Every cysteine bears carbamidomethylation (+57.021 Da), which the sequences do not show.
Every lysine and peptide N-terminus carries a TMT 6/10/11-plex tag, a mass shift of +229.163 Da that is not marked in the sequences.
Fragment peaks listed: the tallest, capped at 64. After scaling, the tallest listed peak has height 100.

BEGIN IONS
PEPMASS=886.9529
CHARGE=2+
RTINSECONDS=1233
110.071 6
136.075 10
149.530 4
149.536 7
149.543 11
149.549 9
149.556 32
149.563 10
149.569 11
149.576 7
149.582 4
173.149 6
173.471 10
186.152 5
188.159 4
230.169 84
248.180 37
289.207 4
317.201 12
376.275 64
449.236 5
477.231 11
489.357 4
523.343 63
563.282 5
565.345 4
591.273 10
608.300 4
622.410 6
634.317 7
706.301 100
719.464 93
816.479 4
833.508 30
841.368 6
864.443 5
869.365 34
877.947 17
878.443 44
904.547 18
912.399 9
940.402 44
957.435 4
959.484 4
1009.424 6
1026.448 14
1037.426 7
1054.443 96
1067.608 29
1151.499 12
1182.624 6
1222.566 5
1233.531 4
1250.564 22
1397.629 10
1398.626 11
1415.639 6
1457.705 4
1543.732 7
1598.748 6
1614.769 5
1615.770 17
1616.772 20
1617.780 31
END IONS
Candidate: SCNDYANPVFK - very strong, 99%
Mods: only the fixed ones; Chemical formula: C73[13C]8H123N17[15N]2O23S; Theoretical neutral mass: 1771.8969 Da; Precursor error: -3.2 ppm; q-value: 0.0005; From protein: Dolichyl-phosphate-mannose--protein mannosyltransferase (CTHT_0011540, G0S0X1); Position in protein: 639-649; Organism: Chaetomium thermophilum; Measured neutral mass: 1771.891 Da
Matched peaks: 706.301 b4; 1054.443 b7; 719.464 y4; 230.169 whole tag; 376.275 y1; 523.343 y2; 940.402 b6; 878.443 prec-NH3(2+); 869.365 b5; 833.508 y5; 1067.608 y7; 1250.564 b9; 904.547 y6; 877.947 prec-H2O(2+); 1026.448 a7; 1151.499 b8; 317.201 b1; 477.231 b2; 1398.626 b10 isotope; 136.075 immonium Y; 1397.629 b10; 591.273 b3; 1037.426 b7-NH3; 1182.624 y8; 841.368 a5; 622.410 y3; 1222.566 a9; 449.236 a2; 563.282 a3; 289.207 a1; 816.479 y5-NH3; 1233.531 b9-NH3

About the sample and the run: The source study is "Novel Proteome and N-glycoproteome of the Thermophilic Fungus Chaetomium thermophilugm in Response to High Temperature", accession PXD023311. Sample from Thermochaetoides thermophila. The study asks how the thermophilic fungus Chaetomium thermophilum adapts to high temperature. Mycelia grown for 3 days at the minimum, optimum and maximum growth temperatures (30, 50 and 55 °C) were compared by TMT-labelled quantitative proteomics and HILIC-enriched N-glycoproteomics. Sample details: strain: CGMCC 3.17990; material: mycelium; medium: CCM medium; time: 3 days growth; temperature: 30, 50 and 55 °C mixed in one TMT set; fraction: 5. Protease for the digest: trypsin. Fragmentation was carried out by HCD, with Q Exactive Plus as the instrument.